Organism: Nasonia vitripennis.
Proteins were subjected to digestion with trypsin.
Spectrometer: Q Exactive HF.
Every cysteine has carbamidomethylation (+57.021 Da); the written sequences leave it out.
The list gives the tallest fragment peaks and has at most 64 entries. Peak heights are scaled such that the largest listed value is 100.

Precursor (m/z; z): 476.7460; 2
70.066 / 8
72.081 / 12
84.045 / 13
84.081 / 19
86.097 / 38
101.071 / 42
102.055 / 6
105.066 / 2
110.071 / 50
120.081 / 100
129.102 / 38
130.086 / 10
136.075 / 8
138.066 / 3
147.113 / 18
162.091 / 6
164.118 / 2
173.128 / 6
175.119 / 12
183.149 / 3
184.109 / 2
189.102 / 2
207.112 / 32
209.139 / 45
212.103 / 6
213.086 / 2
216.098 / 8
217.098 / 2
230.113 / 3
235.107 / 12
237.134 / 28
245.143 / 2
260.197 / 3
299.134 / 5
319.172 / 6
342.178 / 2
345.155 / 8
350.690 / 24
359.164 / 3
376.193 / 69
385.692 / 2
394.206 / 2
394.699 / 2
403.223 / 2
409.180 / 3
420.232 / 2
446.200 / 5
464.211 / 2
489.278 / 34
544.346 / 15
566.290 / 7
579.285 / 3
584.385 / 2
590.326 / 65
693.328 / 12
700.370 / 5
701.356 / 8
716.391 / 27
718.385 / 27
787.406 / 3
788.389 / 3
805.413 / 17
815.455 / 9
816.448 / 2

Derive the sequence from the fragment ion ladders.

Precursor at m/z 476.7460 and 2+, hence neutral mass 951.477 Da.

Series: y; read from: C-terminus; start: water plus a proton (19.018):
y1 175.119: +156.101 = R
y3 319.172: +144.053 = maybe G + S; order not shown
y4 376.193: +57.021 = G
y5 489.278: +113.085 = L/I
y6 590.326: +101.048 = T
y7 718.385: +128.059 = Q
y8 805.413: +87.028 = S
Taking the last y ion from MH+ leaves 147.07 = F

b series, reading in from the N-terminus, initial value a proton (1.007):
b2 235.107: +234.100 = maybe A + Y, or F + S, or H + P; order not shown
b4 464.211: +229.104 = maybe Q + T; order not shown

These singly charged ions give only part of the sequence: FSQTLG[gap 144.053]R. I and L are not distinguished.

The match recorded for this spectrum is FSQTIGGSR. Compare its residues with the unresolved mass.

144.053 Da is GS, whose residues add up to 144.053.
Total: 951.477 Da calculated, 951.477 Da from the precursor.

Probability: 99%
Assignments:
175.119  y1
319.172  y3
376.193  y4
489.278  y5
245.143  y5(2+)
590.326  y6
718.385  y7
805.413  y8
235.107  b2
464.211  b4
359.164  y4-17
700.370  y7-18
701.356  y7-17
350.690  y7-18(2+)
787.406  y8-18
788.389  y8-17
394.206  y8-18(2+)
394.699  y8-17(2+)
217.098  b2-18
345.155  b3-18
446.200  b4-18
207.112  a2
212.103  internal QT-18
216.098  internal SQ
230.113  internal QT
84.045  imm. Q-17
86.097  imm. L/I
101.071  imm. Q
120.081  imm. F
Likely interfering peptide: HVGDLGNIK, 2+, precursor 476.76. Ions: y1 147.113, b2 237.134, y2 260.197, b4 409.180, y5 544.346, b6 579.285, b7 693.328, y7 716.391